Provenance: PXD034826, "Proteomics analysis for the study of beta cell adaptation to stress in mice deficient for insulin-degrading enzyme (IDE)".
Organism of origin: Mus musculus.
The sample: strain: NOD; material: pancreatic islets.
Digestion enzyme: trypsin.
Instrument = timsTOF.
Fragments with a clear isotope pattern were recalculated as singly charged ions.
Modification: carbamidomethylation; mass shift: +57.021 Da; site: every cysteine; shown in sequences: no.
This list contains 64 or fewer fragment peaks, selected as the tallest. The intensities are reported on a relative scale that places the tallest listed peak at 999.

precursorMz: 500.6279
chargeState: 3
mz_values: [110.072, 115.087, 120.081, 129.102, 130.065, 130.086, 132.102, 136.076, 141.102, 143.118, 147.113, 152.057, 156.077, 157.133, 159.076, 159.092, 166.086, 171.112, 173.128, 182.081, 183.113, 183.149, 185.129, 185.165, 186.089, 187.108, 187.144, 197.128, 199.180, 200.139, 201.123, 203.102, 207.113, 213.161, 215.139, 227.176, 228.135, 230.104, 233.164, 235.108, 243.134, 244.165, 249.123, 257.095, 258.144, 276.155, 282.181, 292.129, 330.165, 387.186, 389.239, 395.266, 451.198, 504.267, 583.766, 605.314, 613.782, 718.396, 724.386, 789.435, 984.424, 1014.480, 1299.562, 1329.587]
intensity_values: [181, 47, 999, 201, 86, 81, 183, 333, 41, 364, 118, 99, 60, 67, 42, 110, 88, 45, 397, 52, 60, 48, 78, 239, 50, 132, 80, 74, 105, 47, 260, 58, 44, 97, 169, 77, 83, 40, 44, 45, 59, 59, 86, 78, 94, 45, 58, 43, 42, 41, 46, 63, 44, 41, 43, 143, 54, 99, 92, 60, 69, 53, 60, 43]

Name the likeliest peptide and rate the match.
* VISIINAALTDIEK, probability 0.99

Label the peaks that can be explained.
- 129.102: y1-H2O
- 130.086: y1-NH3
- 147.113: y1
- 185.165: a2
- 213.161: b2
- 258.144: y2-H2O
- 276.155: y2
- 282.181: b3-H2O
- 389.239: y3
- 395.266: b4-H2O
- 504.267: y4
- 605.314: y5
- 718.396: y6
- 789.435: y7

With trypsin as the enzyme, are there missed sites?
None were missed.

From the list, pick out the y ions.
y1, y2, y3, y4, y5, y6 and y7.

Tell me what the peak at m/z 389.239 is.
Peak at m/z 389.239, assigned y3: the last 3 residues (IEK), charge 1+.